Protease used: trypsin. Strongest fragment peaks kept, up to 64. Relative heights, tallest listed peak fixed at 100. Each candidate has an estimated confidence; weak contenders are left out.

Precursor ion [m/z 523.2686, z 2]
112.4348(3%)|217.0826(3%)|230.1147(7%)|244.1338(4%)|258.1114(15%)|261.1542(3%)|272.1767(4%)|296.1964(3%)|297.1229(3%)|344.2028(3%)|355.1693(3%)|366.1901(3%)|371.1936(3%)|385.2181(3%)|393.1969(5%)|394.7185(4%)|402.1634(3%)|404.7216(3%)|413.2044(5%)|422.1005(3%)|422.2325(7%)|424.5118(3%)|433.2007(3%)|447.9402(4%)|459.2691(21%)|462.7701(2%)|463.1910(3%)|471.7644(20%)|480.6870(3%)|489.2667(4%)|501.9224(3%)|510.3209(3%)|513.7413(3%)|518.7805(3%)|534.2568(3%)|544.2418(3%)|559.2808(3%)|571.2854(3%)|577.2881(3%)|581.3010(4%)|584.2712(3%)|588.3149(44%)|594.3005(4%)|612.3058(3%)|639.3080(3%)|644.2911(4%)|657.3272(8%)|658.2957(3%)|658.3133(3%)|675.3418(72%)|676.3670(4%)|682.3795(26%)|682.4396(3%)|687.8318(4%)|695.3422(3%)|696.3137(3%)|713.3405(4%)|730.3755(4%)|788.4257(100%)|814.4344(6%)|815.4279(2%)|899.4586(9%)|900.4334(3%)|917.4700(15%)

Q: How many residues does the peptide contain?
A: Peptide length = 9 residues.

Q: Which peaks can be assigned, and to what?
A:
| m/z | ion |
|---|---|
| 459.2691 | y4 |
| 588.3149 | y5 |
| 675.3418 | y6 |
| 788.4257 | y7 |
| 394.7185 | y7²⁺ |
| 917.4700 | y8 |
| 258.1114 | b2 |
| 371.1936 | b3 |
| 644.2911 | b6 |
| 385.2181 | y3-NH3 |
| 571.2854 | y5-NH3 |
| 657.3272 | y6-H2O |
| 658.3133 | y6-NH3 |
| 899.4586 | y8-H2O |
| 900.4334 | y8-NH3 |
| 230.1147 | a2 |
| 217.0826 | internal-SE |
| 402.1634 | internal-SEGQ |

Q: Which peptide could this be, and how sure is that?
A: (+57.02)-AELSEGQVR - probable

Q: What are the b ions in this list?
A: b2, b3 and b6.

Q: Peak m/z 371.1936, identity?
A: m/z 371.1936 is identified as b3, representing the first 3 residues (AEL), charge 1+.

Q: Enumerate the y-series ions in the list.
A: y4, y5, y6, y7 and y8.

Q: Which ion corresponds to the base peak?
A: Ion y7 is the peak at m/z 788.4257: the last 7 residues (LSEGQVR), charge 1+.